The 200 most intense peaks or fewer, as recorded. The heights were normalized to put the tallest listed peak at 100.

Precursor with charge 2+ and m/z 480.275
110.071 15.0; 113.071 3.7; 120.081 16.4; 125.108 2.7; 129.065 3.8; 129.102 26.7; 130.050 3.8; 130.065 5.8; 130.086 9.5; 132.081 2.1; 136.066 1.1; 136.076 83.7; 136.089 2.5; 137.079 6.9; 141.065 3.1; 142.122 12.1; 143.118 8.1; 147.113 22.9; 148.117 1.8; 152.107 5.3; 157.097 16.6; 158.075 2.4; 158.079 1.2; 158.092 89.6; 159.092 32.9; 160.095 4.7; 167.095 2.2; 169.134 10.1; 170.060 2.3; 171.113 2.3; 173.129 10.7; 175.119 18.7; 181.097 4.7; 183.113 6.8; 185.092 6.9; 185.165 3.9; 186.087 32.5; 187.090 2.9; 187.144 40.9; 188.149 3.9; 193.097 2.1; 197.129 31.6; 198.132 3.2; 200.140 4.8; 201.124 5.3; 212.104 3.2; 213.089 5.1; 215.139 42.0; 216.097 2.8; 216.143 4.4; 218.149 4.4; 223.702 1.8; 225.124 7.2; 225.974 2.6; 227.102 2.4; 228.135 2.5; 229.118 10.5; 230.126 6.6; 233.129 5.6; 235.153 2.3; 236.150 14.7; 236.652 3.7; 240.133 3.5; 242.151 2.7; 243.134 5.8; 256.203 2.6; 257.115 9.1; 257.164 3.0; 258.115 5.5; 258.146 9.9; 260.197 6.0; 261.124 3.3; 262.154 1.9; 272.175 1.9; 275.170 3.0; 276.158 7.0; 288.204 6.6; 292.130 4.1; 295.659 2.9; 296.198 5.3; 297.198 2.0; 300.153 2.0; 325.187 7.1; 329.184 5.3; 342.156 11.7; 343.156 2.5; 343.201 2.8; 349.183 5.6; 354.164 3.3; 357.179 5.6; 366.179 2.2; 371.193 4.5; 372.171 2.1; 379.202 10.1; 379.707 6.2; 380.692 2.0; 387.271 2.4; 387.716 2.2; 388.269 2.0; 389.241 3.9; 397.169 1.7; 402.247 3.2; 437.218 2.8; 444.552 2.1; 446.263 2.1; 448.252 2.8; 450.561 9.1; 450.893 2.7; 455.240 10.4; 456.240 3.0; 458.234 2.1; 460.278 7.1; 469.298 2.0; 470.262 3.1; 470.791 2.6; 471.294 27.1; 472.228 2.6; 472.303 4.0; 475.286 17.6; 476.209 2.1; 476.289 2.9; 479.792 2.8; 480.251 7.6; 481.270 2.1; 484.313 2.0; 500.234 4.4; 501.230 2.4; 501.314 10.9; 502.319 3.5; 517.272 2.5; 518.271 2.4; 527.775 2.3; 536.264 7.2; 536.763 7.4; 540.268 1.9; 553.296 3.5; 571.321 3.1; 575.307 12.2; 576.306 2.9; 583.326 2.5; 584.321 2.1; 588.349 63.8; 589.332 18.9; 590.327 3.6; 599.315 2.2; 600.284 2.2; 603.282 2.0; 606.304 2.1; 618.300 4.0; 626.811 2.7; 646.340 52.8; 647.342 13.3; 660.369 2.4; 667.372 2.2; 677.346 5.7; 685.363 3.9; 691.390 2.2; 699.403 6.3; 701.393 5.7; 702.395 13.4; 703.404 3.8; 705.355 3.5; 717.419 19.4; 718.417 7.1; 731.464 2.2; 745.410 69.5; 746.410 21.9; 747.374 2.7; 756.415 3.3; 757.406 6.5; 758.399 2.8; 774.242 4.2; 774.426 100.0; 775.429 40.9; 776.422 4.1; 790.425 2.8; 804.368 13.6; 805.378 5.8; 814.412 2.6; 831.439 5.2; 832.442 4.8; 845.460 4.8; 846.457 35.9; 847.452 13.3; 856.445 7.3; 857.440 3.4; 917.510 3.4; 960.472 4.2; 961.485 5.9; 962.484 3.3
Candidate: LTVADALEK (99%)
Chemical formula: C42H74N10O15 | Calculated mass: 958.5335 Da | Residues whose order the peaks leave open: none
Matched peaks: 745.410: y7; 646.340: y6; 215.139: b2; 187.144: a2; 846.457: y8; 197.129: b2-H2O; 129.102: y1-H2O; 147.113: y1; 746.410: y7 13C; 647.342: y6 13C; 575.307: y5; 258.146: y2-H2O; 130.086: y1-NH3; 460.278: y4; 276.158: y2; 357.179: internal-VADA; 296.198: b3-H2O; 371.193: internal-ADAL; 216.143: b2 13C; 389.241: y3; 188.149: a2 13C; 553.296: b6-H2O; 198.132: b2-H2O 13C; 576.306: y5 13C; 300.153: internal-DAL; 148.117: y1 13C

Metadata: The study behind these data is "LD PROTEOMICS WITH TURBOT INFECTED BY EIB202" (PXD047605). Species of origin: Scophthalmus maximus. Experimental condition: material: liver lipid droplets; time: 48 hours post-injection; treatment: PBS injection (control). Digestion enzyme: trypsin. Which instrument and fragmentation? Q Exactive HF and HCD.